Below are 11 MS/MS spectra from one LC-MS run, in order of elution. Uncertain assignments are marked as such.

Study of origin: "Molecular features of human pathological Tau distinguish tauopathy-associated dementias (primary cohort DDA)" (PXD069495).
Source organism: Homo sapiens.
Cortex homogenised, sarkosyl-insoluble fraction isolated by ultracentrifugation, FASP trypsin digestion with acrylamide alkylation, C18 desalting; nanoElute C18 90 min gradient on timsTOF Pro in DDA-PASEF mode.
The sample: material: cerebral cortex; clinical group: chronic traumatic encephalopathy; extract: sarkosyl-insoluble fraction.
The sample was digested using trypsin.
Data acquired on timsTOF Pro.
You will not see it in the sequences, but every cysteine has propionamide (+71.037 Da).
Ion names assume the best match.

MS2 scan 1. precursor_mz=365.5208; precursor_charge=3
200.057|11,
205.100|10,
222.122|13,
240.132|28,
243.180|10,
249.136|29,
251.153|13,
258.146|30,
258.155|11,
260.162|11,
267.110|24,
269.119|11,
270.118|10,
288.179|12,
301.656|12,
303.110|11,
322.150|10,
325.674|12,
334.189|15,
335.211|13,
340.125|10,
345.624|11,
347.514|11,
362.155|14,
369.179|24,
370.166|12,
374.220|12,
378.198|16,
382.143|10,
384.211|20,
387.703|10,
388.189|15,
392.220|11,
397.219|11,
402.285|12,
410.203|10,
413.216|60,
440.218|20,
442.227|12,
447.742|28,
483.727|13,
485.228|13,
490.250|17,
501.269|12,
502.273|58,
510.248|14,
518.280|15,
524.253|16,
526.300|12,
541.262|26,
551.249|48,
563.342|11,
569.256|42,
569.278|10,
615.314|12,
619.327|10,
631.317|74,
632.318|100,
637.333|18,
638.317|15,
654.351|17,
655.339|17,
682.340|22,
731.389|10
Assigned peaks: 413.216 = y3 | 526.300 = y4 | 655.339 = y5 | 392.220 = y6++ | 447.742 = y7++ | 440.218 = b4 | 569.256 = b5 | 682.340 = b6 | 410.203 = b7++ | 258.146 = y2-H2O | 637.333 = y5-H2O | 638.317 = y5-NH3 | 551.249 = b5-H2O | 541.262 = a5 | 369.179 = int. E(-h2o)KE
Suggested sequence: EAE(-h2o)KELHEK
Estimated probability: 65%
Alternative assignments: E(-h2o)AEKELHEK (prob. 20%); EAEKE(-h2o)LHEK (prob. 5%)

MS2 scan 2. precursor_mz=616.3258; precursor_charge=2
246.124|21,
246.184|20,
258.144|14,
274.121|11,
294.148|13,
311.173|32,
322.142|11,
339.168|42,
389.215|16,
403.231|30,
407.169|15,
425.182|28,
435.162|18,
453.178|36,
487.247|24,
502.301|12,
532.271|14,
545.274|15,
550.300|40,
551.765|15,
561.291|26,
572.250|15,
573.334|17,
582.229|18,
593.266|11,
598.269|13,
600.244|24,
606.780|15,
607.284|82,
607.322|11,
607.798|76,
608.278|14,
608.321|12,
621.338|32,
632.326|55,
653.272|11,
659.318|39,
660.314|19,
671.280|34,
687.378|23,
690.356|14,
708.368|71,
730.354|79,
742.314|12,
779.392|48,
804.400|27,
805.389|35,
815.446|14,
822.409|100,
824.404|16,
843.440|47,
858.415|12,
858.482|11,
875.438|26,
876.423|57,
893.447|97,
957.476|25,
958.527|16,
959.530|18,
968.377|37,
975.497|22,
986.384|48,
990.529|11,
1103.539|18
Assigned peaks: none
Suggested sequence: unknown

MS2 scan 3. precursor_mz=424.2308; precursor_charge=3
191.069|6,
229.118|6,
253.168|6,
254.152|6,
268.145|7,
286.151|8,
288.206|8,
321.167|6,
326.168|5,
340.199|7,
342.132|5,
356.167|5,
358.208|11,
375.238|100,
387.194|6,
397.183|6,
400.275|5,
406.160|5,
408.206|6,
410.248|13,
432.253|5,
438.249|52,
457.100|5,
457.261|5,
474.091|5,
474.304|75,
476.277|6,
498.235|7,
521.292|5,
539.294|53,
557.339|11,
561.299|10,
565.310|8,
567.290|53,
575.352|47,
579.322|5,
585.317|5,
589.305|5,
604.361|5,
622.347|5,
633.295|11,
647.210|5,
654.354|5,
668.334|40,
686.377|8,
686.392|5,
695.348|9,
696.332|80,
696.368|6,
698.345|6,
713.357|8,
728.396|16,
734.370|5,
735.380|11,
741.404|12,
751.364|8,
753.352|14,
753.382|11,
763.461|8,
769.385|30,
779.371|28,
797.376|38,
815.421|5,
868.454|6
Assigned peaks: 288.206 = y2 | 375.238 = y3 | 474.304 = y4 | 575.352 = y5 | 815.421 = y7 | 567.290 = b5 | 696.332 = b6 | 797.376 = b7 | 358.208 = y3-NH3 | 557.339 = y5-H2O | 686.377 = y6-H2O | 438.249 = b4-H2O | 779.371 = b7-H2O | 539.294 = a5 | 668.334 = a6 | 769.385 = a7 | 342.132 = int. E(-h2o)ET | 397.183 = int. RE(-h2o)E | 498.235 = int. RE(-h2o)ET
Suggested sequence: EGIRE(-h2o)ETVSLR
Estimated probability: 35%
Alternative assignments: EGIREE(-h2o)TVSLR (prob. 35%); E(-h2o)GIREETVSLR (prob. 20%)
From protein: Proteasome subunit beta type-1 (PSMB1, P20618)

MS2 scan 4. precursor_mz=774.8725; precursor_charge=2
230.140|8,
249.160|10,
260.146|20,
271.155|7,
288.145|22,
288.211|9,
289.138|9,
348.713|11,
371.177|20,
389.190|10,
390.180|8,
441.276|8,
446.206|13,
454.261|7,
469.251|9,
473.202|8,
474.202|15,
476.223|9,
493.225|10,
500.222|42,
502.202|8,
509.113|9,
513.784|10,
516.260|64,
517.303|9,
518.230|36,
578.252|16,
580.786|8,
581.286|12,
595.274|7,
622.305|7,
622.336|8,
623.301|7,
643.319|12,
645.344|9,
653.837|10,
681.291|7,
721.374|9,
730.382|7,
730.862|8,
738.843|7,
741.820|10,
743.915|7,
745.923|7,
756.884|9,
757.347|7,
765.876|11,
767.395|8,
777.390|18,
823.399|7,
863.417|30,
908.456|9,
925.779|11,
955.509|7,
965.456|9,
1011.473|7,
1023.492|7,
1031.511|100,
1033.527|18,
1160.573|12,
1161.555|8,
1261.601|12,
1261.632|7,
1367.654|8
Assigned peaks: 517.303 = y5 | 863.417 = y9 | 1031.511 = y11 | 516.260 = y11++ | 1160.573 = y12 | 580.786 = y12++ | 1261.601 = y13 | 389.190 = b3 | 518.230 = b4 | 622.305 = y13-H2O++ | 371.177 = b3-H2O | 500.222 = b4-H2O | 260.146 = a2 | 765.876 = p-H2O++
Suggested sequence: CLTEPASGSDAASIR
Estimated probability: 85%
Chemical formula: C62H105N19O25S | Explained intensity: 45% | Bond coverage: 5 of 14 | From protein: Complex I assembly factor ACAD9, mitochondrial (ACAD9, Q9H845) | Order not fixed by the main ion series: C1-L2, P5-A6, S7-D10, A11-R15

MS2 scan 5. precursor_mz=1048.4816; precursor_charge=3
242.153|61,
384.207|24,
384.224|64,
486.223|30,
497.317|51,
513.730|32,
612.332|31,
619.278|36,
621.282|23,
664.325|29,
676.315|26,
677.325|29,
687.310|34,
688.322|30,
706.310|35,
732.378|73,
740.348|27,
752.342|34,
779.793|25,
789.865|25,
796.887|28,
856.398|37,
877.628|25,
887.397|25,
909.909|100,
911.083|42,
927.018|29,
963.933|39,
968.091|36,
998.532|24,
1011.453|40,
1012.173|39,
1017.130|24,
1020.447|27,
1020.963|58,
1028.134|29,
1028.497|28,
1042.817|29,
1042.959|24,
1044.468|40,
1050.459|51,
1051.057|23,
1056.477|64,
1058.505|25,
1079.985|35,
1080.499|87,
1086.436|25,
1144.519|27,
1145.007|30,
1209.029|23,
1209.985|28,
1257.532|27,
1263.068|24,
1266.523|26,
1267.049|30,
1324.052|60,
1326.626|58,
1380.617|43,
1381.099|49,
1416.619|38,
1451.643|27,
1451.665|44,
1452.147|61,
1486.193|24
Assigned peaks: 619.278 = y7 | 687.310 = y15++ | 1044.468 = y22++ | 1079.985 = y23++ | 1144.519 = y24++ | 1209.029 = y25++ | 1324.052 = y27++ | 1380.617 = y28++ | 1451.643 = y30++ | 968.091 = y30+++ | 242.153 = b2 | 384.224 = b4 | 612.332 = b6 | 856.398 = b8 | 1056.477 = b10 | 1326.626 = b13 | 1020.447 = b20++ | 1263.068 = b25++ | 1257.532 = y26-H2O++ | 1011.453 = b20-H2O++ | 1452.147 = y30++ iso1
Suggested sequence: LQAALDDEEAGGRPAM(ox)EPGN(deam)GSLDLGGDSAGR
Estimated probability: 65%
Alternative assignments: LQAALDDEEAGGRPAMEP(ox)GN(deam)GSLDLGGDSAGR (prob. 10%); LQAALDDEEAGGRP(ox)AMEPGN(deam)GSLDLGGDSAGR (prob. 5%)
From protein: Heterogeneous nuclear ribonucleoprotein U (HNRNPU, Q00839)

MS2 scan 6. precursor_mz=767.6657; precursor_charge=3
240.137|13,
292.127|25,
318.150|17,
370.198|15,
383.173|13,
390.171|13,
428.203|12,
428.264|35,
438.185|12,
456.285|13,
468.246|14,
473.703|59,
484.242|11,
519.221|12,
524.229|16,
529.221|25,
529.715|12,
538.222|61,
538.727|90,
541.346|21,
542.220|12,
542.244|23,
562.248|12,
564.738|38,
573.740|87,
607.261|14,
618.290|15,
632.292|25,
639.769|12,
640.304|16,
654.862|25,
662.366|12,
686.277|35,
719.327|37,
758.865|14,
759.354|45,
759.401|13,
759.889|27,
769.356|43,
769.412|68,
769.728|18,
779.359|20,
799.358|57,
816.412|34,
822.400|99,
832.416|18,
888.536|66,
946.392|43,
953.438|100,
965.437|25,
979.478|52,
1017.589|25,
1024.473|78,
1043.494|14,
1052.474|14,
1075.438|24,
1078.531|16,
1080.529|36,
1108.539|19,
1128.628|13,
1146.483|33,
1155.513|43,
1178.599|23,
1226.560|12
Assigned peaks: 468.246 = y4 | 822.400 = y8 | 953.438 = y9 | 1024.473 = y10 | 1155.513 = y11 | 1226.560 = y12 | 383.173 = b4 | 686.277 = b7 | 799.358 = b8 | 946.392 = b9 | 473.703 = b9++ | 1075.438 = b10 | 538.222 = b10++ | 1146.483 = b11 | 573.740 = b11++ | 529.221 = b10-H2O++ | 564.738 = b11-H2O++ | 390.171 = int. LM(ox)E
Suggested sequence: ASSHSTDLM(ox)EAMAMGS(-h2o)VEASYK
Estimated probability: 20%
Alternative assignments: ASSHSTDLM(ox)EAMAMGSVE(-h2o)ASYK (prob. 15%)

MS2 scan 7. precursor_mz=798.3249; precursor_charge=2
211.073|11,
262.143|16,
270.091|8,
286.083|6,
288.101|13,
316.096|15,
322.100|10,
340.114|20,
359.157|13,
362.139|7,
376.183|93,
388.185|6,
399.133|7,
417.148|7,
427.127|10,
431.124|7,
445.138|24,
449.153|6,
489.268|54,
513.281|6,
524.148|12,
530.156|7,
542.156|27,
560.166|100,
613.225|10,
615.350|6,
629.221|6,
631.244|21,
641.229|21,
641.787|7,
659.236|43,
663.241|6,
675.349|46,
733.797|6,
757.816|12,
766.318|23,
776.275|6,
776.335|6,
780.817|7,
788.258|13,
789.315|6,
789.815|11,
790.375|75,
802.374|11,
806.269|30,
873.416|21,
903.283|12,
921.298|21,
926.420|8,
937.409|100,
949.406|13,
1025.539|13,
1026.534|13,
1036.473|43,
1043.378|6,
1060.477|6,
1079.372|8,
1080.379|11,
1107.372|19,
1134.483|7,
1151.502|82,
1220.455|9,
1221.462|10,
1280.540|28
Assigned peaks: none
Suggested sequence: none found

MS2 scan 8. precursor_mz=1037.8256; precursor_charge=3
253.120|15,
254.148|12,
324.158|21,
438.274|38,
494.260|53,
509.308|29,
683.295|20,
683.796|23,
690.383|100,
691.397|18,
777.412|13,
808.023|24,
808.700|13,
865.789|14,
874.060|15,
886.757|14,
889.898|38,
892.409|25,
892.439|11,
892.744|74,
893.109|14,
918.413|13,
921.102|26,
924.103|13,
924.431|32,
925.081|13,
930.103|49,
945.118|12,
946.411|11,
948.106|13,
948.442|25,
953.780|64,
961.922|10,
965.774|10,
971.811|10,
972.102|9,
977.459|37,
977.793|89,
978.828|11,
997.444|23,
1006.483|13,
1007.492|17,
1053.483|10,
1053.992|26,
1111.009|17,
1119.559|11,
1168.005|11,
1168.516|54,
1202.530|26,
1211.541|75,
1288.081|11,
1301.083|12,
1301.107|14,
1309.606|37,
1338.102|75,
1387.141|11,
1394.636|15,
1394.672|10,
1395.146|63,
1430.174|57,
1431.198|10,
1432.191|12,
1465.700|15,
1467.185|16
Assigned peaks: 253.120 = y2 | 324.158 = y3 | 494.260 = y5 | 690.383 = y7 | 777.412 = y8 | 892.439 = y9 | 1006.483 = y10 | 1119.559 = y11 | 683.295 = b11++ | 1053.483 = b19++ | 1168.005 = b21++ | 1211.541 = b22++ | 1309.606 = b24++ | 1338.102 = b25++ | 1394.636 = b26++ | 1430.174 = b27++ | 1465.700 = b28++ | 1202.530 = b22-H2O++ | 1301.083 = b24-NH3++ | 254.148 = int. PVG | 438.274 = int. PVGLA | 509.308 = int. PVGLAA | 683.796 = b11++ iso1
Suggested sequence: ESGYM(ox)HIQCTKPDTVGSALNDSPVGLAAY
Estimated probability: 80%
Alternative assignments: ESGYMHIQCTKP(ox)DTVGSALNDSPVGLAAY (prob. 5%)
From protein: Epoxide hydrolase 1 (EPHX1, P07099)

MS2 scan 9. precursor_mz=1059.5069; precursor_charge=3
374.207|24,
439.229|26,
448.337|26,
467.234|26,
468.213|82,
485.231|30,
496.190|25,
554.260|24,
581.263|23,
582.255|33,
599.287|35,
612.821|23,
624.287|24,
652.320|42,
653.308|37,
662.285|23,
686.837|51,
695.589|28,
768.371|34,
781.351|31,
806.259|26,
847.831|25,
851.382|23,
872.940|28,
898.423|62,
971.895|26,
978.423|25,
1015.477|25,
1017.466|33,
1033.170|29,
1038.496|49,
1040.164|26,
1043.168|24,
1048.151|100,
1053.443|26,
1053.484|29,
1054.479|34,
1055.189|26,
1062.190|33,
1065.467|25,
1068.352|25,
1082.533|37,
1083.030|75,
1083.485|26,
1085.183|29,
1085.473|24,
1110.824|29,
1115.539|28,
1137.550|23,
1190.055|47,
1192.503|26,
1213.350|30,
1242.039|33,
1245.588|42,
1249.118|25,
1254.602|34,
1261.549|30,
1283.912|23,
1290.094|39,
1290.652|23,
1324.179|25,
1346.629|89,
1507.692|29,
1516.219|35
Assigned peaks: 1082.533 = y9 | 612.821 = y11++ | 872.940 = y15++ | 1190.055 = y21++ | 1346.629 = y24++ | 485.231 = b5 | 599.287 = b6 | 1137.550 = y20-H2O++ | 1245.588 = y22-NH3++ | 467.234 = b5-H2O | 468.213 = b5-NH3 | 581.263 = b6-H2O | 582.255 = b6-NH3 | 781.351 = b8-NH3 | 1053.484 = p-H2O+++ | 374.207 = int. PLY
Suggested sequence: EGANINAQSQNGFTPLYM(ox)AAQEN(deam)HIDVVK
Estimated probability: 30%
Alternative assignments: EGANINAQSQNGFTPLYM(ox)AAQ(deam)ENHIDVVK (prob. 15%); EGANINAQSQN(deam)GFTPLYM(ox)AAQENHIDVVK (prob. 10%)

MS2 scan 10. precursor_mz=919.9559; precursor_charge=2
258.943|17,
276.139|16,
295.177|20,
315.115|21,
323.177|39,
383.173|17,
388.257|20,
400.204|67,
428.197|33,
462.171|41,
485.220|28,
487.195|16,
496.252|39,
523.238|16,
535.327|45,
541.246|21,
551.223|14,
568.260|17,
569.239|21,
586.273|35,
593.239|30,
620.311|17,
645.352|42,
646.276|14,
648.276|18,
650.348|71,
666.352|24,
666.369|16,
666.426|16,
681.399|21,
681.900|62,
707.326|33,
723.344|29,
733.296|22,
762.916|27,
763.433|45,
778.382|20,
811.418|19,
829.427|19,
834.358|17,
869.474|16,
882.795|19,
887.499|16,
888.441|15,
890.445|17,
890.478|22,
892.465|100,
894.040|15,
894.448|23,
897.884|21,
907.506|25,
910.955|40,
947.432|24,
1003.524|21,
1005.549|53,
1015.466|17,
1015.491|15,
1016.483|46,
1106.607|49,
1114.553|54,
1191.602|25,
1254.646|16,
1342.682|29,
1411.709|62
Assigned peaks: 388.257 = y3 | 535.327 = y4 | 650.348 = y5 | 763.433 = y6 | 892.465 = y7 | 1005.549 = y8 | 1106.607 = y9 | 733.296 = b6 | 834.358 = b7 | 947.432 = b8 | 910.955 = p-H2O++
Suggested sequence: (fo)-QCIGTMTIEIDFLQK
Estimated probability: 80%

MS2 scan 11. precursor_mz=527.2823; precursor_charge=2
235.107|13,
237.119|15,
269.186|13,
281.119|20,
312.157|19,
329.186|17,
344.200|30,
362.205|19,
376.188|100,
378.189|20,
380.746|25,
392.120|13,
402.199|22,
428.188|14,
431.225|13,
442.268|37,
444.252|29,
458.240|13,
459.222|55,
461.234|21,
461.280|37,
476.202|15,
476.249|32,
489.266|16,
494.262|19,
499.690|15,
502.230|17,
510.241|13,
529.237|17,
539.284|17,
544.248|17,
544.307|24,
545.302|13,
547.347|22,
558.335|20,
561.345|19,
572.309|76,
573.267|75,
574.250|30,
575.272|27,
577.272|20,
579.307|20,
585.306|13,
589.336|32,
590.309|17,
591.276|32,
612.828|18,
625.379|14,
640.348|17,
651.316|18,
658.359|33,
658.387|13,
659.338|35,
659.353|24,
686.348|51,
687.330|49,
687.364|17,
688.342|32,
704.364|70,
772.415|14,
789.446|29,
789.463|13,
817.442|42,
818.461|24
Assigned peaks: 237.119 = y2 | 376.188 = b3 | 489.266 = b4 | 590.309 = b5 | 704.364 = b6 | 817.442 = b7 | 572.309 = b5-H2O | 686.348 = b6-H2O | 687.330 = b6-NH3 | 789.446 = a7 | 362.205 = int. FIT | 476.249 = int. FITN
Suggested sequence: LDFITNIFA
Estimated probability: 95%
Chemical formula: C51H76N10O14 | Explained intensity: 31% | Bond coverage: 5 of 8 | From protein: Phosphatidylinositol 5-phosphate 4-kinase type-2 gamma (PIP4K2C, Q8TBX8) | Order not fixed by the main ion series: L1-F3, F8-A9